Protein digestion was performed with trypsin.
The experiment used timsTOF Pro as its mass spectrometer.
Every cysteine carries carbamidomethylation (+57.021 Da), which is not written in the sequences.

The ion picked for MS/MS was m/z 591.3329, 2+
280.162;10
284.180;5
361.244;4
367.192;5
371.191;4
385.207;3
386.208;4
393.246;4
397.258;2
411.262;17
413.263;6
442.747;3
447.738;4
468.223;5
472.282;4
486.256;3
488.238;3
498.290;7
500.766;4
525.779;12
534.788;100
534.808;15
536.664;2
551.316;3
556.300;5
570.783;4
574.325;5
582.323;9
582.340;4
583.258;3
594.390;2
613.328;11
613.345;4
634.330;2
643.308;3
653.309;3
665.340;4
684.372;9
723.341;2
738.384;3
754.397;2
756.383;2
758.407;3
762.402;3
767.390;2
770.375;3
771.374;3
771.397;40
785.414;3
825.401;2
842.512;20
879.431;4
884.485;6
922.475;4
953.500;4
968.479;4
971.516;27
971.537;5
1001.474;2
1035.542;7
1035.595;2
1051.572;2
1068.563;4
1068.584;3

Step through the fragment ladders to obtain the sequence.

The precursor ion (m/z 591.3329, charge 2+) has a neutral mass of 1180.651 Da.

Here is the y series, read from the C-terminus and starting from water plus a proton (19.018):
y 397.258: +378.240 = an open gap
y 613.328: +216.070 = possibly D + T, or E + S
y 684.372: +71.044 = A
y 771.397: +87.025 = S
y 884.485: +113.088 = L/I
y 971.516: +87.031 = S
y 1068.563: +97.047 = P
Last y ion to MH+: 113.10 = L/I

Reading the b ions from the N-terminus, with a proton (1.007) as the start:
b 411.262: +410.255 = an open gap
b 498.290: +87.028 = S
b 785.414: +287.124 = possibly M + R, or T + W
b 1035.542: +250.128 = possibly H + L/I
Delta mass, final b ion to full peptide (MH+ minus water): 128.11 = K

These steps get as far as LPSLSA[216.070 Da][250.128 Da]K, leaving the gaps open. Mass does not tell L from I, so L stands for either.

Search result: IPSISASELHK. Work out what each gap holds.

216.070 Da is SE, whose residues add up to 216.075.
250.128 Da is LH, whose residues add up to 250.143.
Whole peptide: calculated 1180.645 Da, measured 1180.651.

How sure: confident, 99%
Interpreted peaks:
* 397.26 = y3
* 613.33 = y5
* 684.37 = y6
* 771.40 = y7
* 386.21 = y7(2+)
* 884.49 = y8
* 442.75 = y8(2+)
* 971.52 = y9
* 486.26 = y9(2+)
* 1068.56 = y10
* 534.79 = y10(2+)
* 411.26 = b4
* 498.29 = b5
* 785.41 = b8
* 1035.54 = b10
* 953.50 = y9-H2O
* 525.78 = y10-H2O(2+)
* 280.16 = b3-H2O
* 393.25 = b4-H2O
* 551.32 = b6-H2O
* 767.39 = b8-H2O
* 582.32 = parent-H2O(2+)
* 385.21 = internal PSIS